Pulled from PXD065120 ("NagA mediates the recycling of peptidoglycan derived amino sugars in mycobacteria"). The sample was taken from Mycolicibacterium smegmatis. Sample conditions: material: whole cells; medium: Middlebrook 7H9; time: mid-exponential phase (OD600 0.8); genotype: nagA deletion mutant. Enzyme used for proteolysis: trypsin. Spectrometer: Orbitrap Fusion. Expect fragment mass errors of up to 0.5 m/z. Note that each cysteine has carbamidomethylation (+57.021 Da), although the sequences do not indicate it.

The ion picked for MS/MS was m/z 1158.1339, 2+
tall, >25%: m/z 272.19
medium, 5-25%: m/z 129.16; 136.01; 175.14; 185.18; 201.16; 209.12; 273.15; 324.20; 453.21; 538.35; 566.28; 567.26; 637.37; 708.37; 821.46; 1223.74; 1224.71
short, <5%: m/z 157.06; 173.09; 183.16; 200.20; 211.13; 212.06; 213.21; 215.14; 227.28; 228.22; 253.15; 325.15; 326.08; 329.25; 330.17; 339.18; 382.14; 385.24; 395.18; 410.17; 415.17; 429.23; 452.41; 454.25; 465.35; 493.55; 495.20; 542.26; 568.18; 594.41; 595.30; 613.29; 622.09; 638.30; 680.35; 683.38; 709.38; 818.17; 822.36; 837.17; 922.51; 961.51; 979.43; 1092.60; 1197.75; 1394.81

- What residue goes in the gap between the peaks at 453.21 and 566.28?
  Here the gap is 113.07, a match for leucine or isoleucine (L/I) with its residue mass of 113.08.

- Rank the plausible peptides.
  * AHDEIAAITGLPVVSLELVDPR: very strong, 99%

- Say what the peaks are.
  {"175.14": "y1", "272.19": "y2", "1223.74": "y11", "209.12": "b2", "324.20": "b3", "453.21": "b4", "566.28": "b5", "637.37": "b6", "708.37": "b7", "821.46": "b8", "922.51": "b9", "979.43": "b10", "1092.60": "b11", "157.06": "y1-H2O", "961.51": "b10-H2O", "538.35": "a5", "680.35": "a7", "454.25": "b4 isotope", "567.26": "b5 isotope", "638.30": "b6 isotope", "709.38": "b7 isotope", "822.36": "b8 isotope"}

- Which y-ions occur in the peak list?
  y1, y2 and y11.

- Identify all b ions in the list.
  b2, b3, b4, b5, b6, b7, b8, b9, b10 and b11.